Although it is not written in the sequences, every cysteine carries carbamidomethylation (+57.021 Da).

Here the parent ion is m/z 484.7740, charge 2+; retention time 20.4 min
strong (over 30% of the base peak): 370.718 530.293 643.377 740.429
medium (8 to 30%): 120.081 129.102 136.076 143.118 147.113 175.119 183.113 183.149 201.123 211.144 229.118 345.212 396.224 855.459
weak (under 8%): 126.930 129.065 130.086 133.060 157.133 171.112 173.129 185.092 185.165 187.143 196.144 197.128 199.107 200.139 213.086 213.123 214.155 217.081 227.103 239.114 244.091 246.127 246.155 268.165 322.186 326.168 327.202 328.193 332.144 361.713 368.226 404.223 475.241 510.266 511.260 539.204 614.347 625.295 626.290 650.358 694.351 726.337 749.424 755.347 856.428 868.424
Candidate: IDPLGQPTK
Match confidence: confident
Theoretical neutral mass: 967.5338 Da
Intensity explained: 71%
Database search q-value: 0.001
Precursor neutral mass: 967.533 Da
Annotated peaks:
129.10 y1-H2O
130.09 y1-NH3
143.12 internal LG-CO
147.11 y1
171.11 internal LG
183.15 internal PL-CO
185.09 internal DP-CO
199.11 internal PT
201.12 a2
211.14 internal PL
213.09 internal DP
229.12 b2
268.17 internal PLG
326.17 b3
327.20 y3-H2O
345.21 y3
361.71 y7-H2O++
370.72 y7++
396.22 internal PLGQ
530.29 y5
643.38 y6
740.43 y7
855.46 y8

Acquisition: The digest was prepared with trypsin. Fragmentation = HCD.